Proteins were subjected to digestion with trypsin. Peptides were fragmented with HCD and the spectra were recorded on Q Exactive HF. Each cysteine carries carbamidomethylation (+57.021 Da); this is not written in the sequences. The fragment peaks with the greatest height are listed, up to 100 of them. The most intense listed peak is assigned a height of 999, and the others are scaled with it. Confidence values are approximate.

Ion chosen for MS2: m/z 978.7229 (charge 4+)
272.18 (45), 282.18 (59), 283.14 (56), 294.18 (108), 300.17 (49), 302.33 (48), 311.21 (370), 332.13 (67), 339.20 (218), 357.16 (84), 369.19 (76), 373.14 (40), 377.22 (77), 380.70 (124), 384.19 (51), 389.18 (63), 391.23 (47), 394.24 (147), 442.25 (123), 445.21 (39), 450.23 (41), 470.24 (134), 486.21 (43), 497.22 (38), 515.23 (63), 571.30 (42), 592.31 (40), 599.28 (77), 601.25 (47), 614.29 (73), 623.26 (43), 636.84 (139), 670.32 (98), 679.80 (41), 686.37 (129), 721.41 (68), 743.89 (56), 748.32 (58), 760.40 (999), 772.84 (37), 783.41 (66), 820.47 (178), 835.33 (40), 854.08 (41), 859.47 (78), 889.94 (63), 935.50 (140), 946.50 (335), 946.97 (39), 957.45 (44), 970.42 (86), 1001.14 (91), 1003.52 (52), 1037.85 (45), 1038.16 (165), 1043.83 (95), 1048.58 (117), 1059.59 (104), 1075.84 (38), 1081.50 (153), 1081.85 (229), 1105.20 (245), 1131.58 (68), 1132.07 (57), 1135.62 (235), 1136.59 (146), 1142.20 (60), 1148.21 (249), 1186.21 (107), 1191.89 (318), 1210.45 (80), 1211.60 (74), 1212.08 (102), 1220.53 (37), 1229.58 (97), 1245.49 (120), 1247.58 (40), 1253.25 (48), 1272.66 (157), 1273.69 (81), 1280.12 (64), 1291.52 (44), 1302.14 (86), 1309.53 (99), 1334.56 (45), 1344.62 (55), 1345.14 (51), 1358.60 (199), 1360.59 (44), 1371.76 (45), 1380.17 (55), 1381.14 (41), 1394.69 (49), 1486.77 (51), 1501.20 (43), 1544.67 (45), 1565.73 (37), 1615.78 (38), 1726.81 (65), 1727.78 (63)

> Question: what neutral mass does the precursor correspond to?
First m/z − 1.00728, then × 4: 3910.862 Da.

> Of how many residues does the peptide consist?
Peptide length = 35 residues.

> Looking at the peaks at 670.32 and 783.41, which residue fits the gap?
The residue mass of leucine or isoleucine (L/I) is 113.08, which matches the gap of 113.09.

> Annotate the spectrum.
294.18 (y2) | 391.23 (y3) | 721.41 (y6) | 820.47 (y7) | 935.50 (y8) | 1048.58 (y9) | 1135.62 (y10) | 1272.66 (y11) | 636.84 (y11 2+) | 1371.76 (y12) | 686.37 (y12 2+) | 1486.77 (y13) | 743.89 (y13 2+) | 1615.78 (y14) | 889.94 (y15 2+) | 1131.58 (y20 2+) | 1211.60 (y21 2+) | 1280.12 (y22 2+) | 1344.62 (y23 2+) | 1380.17 (y24 2+) | 1501.20 (y26 2+) | 1001.14 (y26 3+) | 1043.83 (y27 3+) | 1105.20 (y29 3+) | 1148.21 (y30 3+) | 1191.89 (y31 3+) | 1229.58 (y32 3+) | 1253.25 (y33 3+) | 339.20 (b4) | 470.24 (b5) | 599.28 (b6) | 670.32 (b7) | 783.41 (b8) | 311.21 (a4) | 442.25 (a5) | 282.18 (int PAL) | 332.13 (int MEA) | 445.21 (int ALME)

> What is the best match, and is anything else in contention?
GPALMEAIQNQAEHCGAELLYEDVHSIDVSSRPFK
Reliability: 0.99
Alternative assignments: none found

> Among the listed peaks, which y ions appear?
y2, y3, y6, y7, y8, y9, y10, y11, y12, y13, y14, y15, y20, y21, y22, y23, y24, y26, y27, y29, y30, y31, y32 and y33.

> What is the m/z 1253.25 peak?
That's y33 3+ at m/z 1253.25, in other words the last 33 residues (ALMEAIQNQAEHCGAELLYEDVHSIDVSSRPFK), charge 3+.

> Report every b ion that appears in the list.
b4, b5, b6, b7 and b8.

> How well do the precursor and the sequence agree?
Taking 978.7227 as the calculated m/z, the error equals +0.2 ppm.